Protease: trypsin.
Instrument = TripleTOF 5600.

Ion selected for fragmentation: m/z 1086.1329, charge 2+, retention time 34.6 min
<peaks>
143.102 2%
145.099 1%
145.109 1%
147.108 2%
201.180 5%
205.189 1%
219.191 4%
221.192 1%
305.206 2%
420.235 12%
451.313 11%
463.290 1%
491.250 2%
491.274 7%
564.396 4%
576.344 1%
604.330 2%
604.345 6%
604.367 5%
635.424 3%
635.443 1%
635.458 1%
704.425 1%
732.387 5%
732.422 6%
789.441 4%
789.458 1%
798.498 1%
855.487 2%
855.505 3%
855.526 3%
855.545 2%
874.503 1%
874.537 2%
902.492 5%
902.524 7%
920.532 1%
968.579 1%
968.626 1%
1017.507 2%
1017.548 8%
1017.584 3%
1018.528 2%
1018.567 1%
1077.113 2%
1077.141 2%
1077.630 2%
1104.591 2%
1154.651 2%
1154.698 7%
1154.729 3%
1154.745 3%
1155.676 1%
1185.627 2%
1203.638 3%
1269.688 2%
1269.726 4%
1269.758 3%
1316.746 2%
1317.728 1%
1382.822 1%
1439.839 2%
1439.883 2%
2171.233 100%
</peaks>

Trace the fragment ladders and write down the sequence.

The precursor m/z of 1086.1329 at charge 2+ translates to a neutral mass of 2170.251 Da.

We read the y series from the C-terminus, starting from water plus a proton (19.018):
y1 451.313: +432.295 = K(+304.21)
y2 564.396: +113.083 = L/I
y3 635.443: +71.047 = A
y4 798.498: +163.055 = Y
y5 855.526: +57.028 = G
y6 968.626: +113.100 = L/I
y 1382.822: +414.196 = a gap (residues unknown)
y 1439.839: +57.017 = G
MH+ minus the last y ion: 731.42 = a gap (residues unknown)

From the N-terminus, the b series, with one proton (1.007) as its origin:
b1 420.235: +419.228 = D with the terminal +304.21
b2 491.274: +71.039 = A
b3 604.367: +113.093 = L/I
b4 732.422: +128.055 = Q
b5 789.441: +57.019 = G
b6 902.524: +113.083 = L/I
b7 1017.548: +115.024 = perhaps D
b8 1104.591: +87.043 = S
b10 1316.746: +212.155 = a gap, perhaps L/I + V

Across the two ladders, b 1104.591 to the complement of y 968.626: 99.05 = V

Combined: [iTRAQ8plex]-DALQGL<115.024>SVLGYALK[iTRAQ8plex]. These steps give only the mass of each gap. L stands for leucine or isoleucine, which have the same mass.

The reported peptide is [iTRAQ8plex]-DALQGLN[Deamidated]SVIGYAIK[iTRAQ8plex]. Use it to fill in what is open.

N[Deamidated] weighs 115.027, for the gap of 115.024.
The whole peptide comes to 2170.246 Da, against 2170.251 measured.

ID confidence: almost certain, 99%
Matched peaks:
- 451.313: y1
- 564.396: y2
- 635.443: y3
- 798.498: y4
- 855.526: y5
- 968.626: y6
- 1154.698: y8
- 1269.726: y9
- 1382.822: y10
- 1439.839: y11
- 420.235: b1
- 491.274: b2
- 604.367: b3
- 732.422: b4
- 789.441: b5
- 902.524: b6
- 1017.548: b7
- 1104.591: b8
- 1203.638: b9
- 1316.746: b10
- 1185.627: b9-H2O
- 463.290: a2
- 704.425: a4
- 1077.113: p-H2O^2
- 1077.630: p-NH3^2